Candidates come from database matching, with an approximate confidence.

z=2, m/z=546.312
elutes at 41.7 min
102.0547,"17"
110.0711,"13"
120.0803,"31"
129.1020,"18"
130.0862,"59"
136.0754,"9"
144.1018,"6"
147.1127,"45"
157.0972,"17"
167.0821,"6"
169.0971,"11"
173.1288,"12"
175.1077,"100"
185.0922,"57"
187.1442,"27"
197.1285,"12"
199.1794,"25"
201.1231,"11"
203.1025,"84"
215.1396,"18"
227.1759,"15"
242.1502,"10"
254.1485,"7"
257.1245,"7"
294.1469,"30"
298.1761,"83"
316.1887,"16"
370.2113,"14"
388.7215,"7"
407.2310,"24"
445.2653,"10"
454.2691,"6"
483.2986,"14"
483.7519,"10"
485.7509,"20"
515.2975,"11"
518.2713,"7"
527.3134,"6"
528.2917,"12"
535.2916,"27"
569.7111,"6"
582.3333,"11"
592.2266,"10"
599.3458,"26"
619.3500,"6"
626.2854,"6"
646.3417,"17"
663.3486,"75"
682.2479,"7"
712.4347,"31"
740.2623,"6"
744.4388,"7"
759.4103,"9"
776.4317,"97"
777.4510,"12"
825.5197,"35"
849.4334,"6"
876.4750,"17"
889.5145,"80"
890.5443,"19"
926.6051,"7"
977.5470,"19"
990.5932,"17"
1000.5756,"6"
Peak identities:
| m/z | ion |
|---|---|
| 147.1127 | y1 +K |
| 294.1469 | y2 +M(ox) |
| 407.2310 | y3 +L |
| 535.2916 | y4 +Q |
| 663.3486 | y5 +Q |
| 776.4317 | y6 +L |
| 388.7215 | y6^2 |
| 889.5145 | y7 +L |
| 445.2653 | y7^2 |
| 203.1025 | b2 +TT |
| 316.1887 | b3 +L |
| 129.1020 | y1-H2O |
| 130.0862 | y1-NH3 |
| 518.2713 | y4-NH3 |
| 712.4347 | y6-CH4SO |
| 759.4103 | y6-NH3 |
| 825.5197 | y7-CH4SO |
| 185.0922 | b2-H2O |
| 298.1761 | b3-H2O |
| 175.1077 | a2 |
| 187.1442 | internal TL-CO |
| 197.1285 | internal TL-H2O |
| 199.1794 | internal LL-CO |
| 215.1396 | internal TL |
| 227.1759 | internal LL |
| 242.1502 | internal LQ |
| 257.1245 | internal QQ |
| 370.2113 | internal LQQ |
Ranked matches:
  TTLLQQLM(ox)K	very strong, 99%
PTMs: oxidation on M8
Chemical formula: C47H86N12O15S
Share of listed intensity explained: 71%
From protein: Leucine-rich repeat serine/threonine-protein kinase 2 (LRRK2, Q5S007)
Position in protein: 1348-1356
Species: Homo sapiens
Observed mass: 1090.609 Da

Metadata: The biological material was derived from Homo sapiens. The proteins underwent trypsin digestion. Fragmentation was done with HCD.